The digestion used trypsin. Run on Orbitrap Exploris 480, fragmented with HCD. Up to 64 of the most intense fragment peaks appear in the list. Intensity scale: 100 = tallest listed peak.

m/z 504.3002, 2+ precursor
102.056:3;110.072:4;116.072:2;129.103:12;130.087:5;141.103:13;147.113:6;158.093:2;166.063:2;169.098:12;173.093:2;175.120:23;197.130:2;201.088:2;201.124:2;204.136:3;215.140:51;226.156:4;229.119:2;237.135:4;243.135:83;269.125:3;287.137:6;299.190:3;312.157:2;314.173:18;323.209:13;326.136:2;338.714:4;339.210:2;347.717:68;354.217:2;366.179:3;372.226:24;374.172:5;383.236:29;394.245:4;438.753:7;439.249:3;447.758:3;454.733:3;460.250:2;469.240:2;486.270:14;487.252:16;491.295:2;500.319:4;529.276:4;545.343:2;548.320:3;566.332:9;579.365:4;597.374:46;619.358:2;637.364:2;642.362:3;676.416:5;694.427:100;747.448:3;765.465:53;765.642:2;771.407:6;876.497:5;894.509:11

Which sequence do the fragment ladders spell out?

Precursor m/z 504.3002 at 2+ works out to 1006.586 Da neutral mass.

Beginning at water plus a proton (19.018), read the y ions from the C-terminus:
y1 147.113: +128.095 = K
y2 204.136: +57.023 = G
y4 372.226: +168.090 = a gap that fits A + P (order open)
y5 500.319: +128.093 = K
y6 597.374: +97.055 = P
y7 694.427: +97.053 = P
y8 765.465: +71.038 = A
y9 894.509: +129.044 = E
How far from the last y ion to MH+? 113.08 = L/I

From a start of one proton (1.007), the b ions read from the N-terminal end:
b2 243.135: +242.128 = a gap that fits E + L/I, or K + N (order open)
b3 314.173: +71.038 = A

These steps get as far as LEAPPK<gap 168.090>GK, leaving the gaps open. Mass does not tell L from I, so L stands for either.

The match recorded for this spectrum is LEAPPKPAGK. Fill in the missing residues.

Gap 168.090 -> PA (168.090)
The whole peptide comes to 1006.581 Da, against 1006.586 measured.

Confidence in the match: 99%
Peak annotations:
102.056	imm E
129.103	y1-H2O
130.087	y1-NH3
141.103	AP-CO internal
147.113	y1
169.098	AP internal
173.093	EA-CO internal
201.088	EA internal
204.136	y2
215.140	a2
226.156	PK internal
243.135	b2
299.190	y6++
314.173	b3
323.209	PPK internal
347.717	y7++
354.217	y4-H2O
372.226	y4
383.236	y8++
394.245	APPK internal
438.753	y9-H2O++
439.249	y9-NH3++
447.758	y9++
500.319	y5
548.320	PPKPAG internal
597.374	y6
694.427	y7
765.465	y8
876.497	y9-H2O
894.509	y9